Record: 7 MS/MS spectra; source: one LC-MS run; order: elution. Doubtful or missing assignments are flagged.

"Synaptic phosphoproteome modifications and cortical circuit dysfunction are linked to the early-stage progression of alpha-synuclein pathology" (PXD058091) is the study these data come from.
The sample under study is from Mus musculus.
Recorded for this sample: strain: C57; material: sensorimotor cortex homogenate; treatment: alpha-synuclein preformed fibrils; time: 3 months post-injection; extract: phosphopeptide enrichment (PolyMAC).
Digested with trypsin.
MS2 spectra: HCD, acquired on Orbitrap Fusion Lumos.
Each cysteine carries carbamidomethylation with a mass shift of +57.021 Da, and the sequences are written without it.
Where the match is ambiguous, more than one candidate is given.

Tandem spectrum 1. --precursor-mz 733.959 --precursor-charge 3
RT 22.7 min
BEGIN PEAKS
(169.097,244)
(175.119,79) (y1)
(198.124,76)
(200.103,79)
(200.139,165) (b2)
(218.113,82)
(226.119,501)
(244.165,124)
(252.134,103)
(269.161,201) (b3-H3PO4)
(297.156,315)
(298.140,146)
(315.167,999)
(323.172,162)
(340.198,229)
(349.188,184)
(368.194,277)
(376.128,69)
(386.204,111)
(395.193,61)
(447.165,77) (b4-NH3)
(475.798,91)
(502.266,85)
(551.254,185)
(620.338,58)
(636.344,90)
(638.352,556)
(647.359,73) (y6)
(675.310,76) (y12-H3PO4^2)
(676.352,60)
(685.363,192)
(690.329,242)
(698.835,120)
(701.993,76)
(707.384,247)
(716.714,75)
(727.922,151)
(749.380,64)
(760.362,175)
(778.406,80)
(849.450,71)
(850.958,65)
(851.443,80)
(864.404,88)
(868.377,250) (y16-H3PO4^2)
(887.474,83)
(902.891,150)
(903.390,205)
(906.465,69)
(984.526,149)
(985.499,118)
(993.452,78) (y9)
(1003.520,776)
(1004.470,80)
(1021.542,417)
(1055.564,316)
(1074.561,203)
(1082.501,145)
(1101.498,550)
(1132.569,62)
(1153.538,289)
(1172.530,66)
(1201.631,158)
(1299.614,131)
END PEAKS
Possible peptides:
1. AKS(ph)PSSDS(ph)WTCADASTGRR: 50%
2. AKS(ph)PSSDSWT(ph)CADASTGRR: 15%
3. AKS(ph)PSS(ph)DSWTCADASTGRR: 15%
4. AKS(ph)PS(ph)SDSWTCADASTGRR: 10%
Same sequence; the site is what is uncertain.
Observed mass: 2198.855 Da

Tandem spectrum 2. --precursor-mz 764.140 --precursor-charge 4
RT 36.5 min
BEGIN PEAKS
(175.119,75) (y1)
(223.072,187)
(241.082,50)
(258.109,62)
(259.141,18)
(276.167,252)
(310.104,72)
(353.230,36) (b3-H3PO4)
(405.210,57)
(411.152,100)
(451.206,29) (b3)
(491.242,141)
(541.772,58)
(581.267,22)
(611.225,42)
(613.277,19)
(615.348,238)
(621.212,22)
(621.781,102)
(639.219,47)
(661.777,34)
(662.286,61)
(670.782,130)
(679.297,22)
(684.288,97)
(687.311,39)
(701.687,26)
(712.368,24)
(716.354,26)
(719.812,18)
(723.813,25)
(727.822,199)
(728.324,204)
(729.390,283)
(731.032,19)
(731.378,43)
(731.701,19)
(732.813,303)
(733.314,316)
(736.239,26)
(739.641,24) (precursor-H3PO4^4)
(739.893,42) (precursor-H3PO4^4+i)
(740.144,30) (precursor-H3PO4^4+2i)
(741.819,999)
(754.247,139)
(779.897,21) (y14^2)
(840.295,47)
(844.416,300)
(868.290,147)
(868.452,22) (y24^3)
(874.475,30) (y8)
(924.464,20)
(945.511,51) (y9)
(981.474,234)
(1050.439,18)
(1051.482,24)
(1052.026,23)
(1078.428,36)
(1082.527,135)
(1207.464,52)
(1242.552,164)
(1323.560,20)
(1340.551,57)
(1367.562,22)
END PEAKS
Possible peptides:
1. LRT(ph)PPPPLPHAHTPNQHHAASINSLNR: 40%
2. LRTPPPPLPHAHT(ph)PNQHHAASINSLNR: 15%
Same sequence; the site is what is uncertain.
Observed mass: 3052.531 Da

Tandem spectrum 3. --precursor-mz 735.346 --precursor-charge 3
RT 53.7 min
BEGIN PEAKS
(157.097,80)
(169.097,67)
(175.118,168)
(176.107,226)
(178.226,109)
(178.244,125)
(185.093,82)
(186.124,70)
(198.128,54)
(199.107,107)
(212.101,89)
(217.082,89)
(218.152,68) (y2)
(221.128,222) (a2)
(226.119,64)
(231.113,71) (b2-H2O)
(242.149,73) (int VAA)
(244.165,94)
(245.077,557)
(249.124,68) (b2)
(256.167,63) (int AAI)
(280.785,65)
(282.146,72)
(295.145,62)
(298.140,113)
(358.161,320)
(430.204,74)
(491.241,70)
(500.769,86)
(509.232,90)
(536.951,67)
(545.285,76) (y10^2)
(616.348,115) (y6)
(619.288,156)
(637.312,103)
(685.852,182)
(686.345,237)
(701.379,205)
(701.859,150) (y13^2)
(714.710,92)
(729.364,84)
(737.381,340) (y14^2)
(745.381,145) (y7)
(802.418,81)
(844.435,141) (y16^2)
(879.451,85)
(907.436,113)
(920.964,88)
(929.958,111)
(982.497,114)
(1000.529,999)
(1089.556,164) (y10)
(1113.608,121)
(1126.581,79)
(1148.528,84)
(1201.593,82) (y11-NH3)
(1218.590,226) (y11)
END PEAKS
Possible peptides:
1. FTTS(ph)DVAAIETDKEGVQNAK: 45%
2. FTT(ph)SDVAAIETDKEGVQNAK: 35%
3. FT(ph)TSDVAAIETDKEGVQNAK: 10%
Same sequence; the site is what is uncertain.
Observed mass: 2203.016 Da

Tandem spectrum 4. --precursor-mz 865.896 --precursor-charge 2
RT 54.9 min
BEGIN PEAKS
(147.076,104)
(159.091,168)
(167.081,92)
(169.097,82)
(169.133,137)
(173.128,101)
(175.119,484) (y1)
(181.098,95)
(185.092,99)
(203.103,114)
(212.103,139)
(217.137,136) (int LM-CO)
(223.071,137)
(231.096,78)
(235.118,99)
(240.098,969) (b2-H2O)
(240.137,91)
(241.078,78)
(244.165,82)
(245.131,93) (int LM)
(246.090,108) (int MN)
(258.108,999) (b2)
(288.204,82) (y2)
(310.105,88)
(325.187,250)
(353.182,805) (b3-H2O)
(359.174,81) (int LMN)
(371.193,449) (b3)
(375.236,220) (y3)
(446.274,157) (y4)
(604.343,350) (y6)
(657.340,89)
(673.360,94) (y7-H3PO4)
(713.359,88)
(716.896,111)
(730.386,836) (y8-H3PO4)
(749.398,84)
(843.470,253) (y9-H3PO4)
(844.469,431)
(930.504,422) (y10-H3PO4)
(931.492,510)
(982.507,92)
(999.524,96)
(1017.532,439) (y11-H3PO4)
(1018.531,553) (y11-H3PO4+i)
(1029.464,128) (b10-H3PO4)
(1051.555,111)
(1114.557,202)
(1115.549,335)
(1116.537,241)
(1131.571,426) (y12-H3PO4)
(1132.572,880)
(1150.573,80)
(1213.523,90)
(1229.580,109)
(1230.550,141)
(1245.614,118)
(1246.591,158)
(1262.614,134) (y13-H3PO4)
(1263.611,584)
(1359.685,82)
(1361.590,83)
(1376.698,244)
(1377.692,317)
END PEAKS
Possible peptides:
1. EQLMNSSLGS(ph)GTASLR: 98%
Observed mass: 1729.777 Da

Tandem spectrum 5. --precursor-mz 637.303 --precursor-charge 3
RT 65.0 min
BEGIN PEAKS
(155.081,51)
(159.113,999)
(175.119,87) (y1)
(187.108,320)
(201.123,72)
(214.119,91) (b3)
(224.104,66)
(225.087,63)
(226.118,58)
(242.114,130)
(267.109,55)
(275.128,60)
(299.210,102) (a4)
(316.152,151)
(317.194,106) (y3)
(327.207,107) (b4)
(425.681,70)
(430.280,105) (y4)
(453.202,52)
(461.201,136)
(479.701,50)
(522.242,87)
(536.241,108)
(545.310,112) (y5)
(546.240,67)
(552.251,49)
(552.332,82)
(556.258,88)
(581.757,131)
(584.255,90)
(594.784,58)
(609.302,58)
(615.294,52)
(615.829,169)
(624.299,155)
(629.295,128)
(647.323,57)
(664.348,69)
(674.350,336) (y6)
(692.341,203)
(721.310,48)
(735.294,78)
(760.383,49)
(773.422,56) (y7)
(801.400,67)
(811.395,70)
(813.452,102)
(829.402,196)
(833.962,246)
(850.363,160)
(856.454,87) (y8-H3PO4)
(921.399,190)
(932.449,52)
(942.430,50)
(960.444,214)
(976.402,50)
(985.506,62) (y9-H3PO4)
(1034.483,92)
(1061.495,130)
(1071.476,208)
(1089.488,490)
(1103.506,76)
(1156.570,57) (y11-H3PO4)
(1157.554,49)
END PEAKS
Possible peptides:
1. GVGIISEGNET(ph)VEDIAAR: 90%
2. GVGIIS(ph)EGNETVEDIAAR: 5%
Same sequence; the site is what is uncertain.
Observed mass: 1908.887 Da

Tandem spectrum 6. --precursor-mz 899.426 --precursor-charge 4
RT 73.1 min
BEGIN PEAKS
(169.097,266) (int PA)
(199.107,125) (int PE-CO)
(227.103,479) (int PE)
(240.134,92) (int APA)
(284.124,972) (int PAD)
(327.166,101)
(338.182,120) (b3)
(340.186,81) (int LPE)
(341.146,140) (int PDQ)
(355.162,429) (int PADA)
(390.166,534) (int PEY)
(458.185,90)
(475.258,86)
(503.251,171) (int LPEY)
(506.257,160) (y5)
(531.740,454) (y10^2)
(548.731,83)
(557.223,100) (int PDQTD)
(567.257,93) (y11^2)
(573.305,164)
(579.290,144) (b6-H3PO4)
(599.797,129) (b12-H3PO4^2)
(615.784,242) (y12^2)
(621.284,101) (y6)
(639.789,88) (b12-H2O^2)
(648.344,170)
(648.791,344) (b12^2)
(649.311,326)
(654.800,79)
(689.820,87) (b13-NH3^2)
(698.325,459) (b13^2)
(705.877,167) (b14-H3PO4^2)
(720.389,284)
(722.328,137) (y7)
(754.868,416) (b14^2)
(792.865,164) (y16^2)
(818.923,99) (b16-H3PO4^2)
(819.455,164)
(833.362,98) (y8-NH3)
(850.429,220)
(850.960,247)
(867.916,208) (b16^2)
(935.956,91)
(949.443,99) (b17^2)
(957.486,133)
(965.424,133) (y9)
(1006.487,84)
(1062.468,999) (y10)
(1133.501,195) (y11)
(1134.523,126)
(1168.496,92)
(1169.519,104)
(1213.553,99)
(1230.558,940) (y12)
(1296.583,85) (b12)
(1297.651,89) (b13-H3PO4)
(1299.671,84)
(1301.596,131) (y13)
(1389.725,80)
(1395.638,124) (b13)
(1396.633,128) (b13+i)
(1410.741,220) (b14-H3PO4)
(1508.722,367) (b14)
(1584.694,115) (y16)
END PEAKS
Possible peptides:
1. SLHTAS(ph)PSHGIQVLPEYLPADAPAPDQTDSSGQK: 75%
2. SLHT(ph)ASPSHGIQVLPEYLPADAPAPDQTDSSGQK: 20%
Same sequence; the site is what is uncertain.
Observed mass: 3593.675 Da

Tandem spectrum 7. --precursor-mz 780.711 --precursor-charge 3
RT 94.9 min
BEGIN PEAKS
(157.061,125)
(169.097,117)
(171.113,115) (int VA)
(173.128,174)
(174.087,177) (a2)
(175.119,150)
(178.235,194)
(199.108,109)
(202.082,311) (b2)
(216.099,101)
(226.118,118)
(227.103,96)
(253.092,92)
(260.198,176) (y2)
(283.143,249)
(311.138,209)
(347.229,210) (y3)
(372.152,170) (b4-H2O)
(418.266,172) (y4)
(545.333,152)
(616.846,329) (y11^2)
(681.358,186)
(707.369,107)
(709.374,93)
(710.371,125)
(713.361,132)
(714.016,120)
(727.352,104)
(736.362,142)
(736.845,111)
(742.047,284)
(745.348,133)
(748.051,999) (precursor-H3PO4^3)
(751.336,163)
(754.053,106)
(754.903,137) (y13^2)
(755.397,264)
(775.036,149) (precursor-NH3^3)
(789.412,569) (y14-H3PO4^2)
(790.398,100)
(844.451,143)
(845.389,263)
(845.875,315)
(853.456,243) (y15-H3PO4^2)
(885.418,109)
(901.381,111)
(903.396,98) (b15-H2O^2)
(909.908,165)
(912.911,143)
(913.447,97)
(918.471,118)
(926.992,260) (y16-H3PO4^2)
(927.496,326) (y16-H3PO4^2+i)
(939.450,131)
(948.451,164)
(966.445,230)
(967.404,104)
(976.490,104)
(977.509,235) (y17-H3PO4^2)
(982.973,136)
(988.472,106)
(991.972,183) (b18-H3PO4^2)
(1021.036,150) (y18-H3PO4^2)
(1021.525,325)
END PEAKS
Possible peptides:
1. NSSTFKS(ph)FEERVETTVASLK: 95%
Observed mass: 2339.111 Da